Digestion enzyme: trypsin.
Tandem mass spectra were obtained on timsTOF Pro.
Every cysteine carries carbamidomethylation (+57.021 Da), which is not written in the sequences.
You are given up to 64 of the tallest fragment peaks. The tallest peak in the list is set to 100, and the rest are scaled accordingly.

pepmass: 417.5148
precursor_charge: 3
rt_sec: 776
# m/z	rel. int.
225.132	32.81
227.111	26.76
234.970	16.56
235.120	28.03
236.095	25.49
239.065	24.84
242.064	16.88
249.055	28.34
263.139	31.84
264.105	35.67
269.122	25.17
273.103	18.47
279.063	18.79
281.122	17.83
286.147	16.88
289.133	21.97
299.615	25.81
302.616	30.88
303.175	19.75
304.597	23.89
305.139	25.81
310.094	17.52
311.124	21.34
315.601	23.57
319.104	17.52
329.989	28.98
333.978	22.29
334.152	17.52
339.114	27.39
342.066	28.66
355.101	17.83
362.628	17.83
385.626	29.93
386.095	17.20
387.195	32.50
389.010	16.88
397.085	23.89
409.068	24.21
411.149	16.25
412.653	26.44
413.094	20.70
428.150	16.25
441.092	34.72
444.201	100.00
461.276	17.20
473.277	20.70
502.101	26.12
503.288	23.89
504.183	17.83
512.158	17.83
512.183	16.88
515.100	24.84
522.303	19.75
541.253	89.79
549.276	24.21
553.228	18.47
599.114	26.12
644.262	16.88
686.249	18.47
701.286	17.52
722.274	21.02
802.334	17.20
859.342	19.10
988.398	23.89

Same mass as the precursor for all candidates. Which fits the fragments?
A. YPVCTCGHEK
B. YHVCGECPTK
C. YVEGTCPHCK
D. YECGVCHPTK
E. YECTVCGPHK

Candidate C: YVEGTCPHCK. Matched b and y fragment ions: 0 for A, 0 for B, 7 for C, 0 for D and 0 for E.

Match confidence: confident, 99%
Peaks accounted for: 263.139 b2 | 289.133 y2-H2O | 444.201 y3 | 541.253 y4 | 701.286 y5 | 802.334 y6 | 859.342 y7 | 988.398 y8